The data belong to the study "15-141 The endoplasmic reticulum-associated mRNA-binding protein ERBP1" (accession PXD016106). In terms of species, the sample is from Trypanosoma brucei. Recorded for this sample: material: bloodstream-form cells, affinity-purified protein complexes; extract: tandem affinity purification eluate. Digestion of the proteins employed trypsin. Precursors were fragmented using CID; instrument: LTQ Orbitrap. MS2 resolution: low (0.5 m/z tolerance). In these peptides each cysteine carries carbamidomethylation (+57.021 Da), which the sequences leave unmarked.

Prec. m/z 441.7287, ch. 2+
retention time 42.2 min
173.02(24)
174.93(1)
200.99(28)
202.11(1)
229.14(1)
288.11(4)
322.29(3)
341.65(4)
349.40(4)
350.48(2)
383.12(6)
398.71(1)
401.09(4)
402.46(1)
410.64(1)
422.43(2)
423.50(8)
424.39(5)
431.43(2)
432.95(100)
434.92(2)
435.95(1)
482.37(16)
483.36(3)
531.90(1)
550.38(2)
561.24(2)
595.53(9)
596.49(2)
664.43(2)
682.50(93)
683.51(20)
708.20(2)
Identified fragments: y2 +FR 322.29; y3 +C 482.37; y4 +L 595.53; y5 +S 682.50; y5²⁺ 341.65; b2 +SL 200.99; b3 +S 288.11; b4 +L 401.09; b4-H2O 383.12; a2 173.02; prec-H2O²⁺ 432.95; y3 M+1 483.36; y4 M+1 596.49; y5 M+1 683.51
Peptide matches:
1) SLSLCFR [99%]
Elemental formula: C38H63N11O11S | Intensity explained: 89% | Bond coverage: 4 of 6 | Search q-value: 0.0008 | Taxon: Trypanosoma brucei | Observed mass: 881.443 Da